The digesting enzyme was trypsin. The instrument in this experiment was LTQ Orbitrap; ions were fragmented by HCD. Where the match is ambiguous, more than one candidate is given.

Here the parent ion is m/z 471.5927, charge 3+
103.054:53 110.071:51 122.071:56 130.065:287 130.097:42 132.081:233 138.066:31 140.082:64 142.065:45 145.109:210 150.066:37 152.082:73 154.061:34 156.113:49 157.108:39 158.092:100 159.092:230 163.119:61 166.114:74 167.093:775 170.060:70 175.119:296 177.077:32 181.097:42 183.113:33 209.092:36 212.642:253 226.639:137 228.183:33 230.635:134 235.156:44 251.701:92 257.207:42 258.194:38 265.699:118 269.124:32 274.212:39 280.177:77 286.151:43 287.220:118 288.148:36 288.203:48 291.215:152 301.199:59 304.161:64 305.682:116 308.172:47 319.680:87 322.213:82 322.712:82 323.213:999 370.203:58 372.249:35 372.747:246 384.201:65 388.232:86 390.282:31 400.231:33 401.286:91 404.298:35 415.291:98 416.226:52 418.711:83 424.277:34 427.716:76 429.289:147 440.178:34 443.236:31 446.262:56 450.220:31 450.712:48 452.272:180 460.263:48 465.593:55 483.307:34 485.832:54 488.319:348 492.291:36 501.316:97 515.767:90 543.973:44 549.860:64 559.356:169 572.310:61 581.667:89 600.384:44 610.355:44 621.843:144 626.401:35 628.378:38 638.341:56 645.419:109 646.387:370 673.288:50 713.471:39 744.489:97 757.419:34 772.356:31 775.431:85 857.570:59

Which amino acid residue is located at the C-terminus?
The residue is arginine (R).

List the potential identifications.
[iTRAQ4plex]-IH[Carbamidomethyl]WESASLLR (0.90)

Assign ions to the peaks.
immonium H	110.071
intact tag	145.109
y1-H2O	157.108
y1-NH3	158.092
immonium W	159.092
y1	175.119
b2²⁺	226.639
b1	258.194
y2	288.203
b3²⁺	319.680
b4²⁺	384.201
y3	401.286
b5-H2O²⁺	418.711
a2	424.277
b5²⁺	427.716
b2	452.272
parent-H2O³⁺	465.593
y4	488.319
y5	559.356
a3	610.355
y6-H2O	628.378
y6	646.387
y7-H2O	757.419
y7	775.431

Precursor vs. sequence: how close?
Theoretical m/z = 471.5971, thus error = -9.3 ppm.

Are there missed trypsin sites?
The peptide contains none.

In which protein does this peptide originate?
Complement C3 (C3, P01024), residues 1311 to 1320.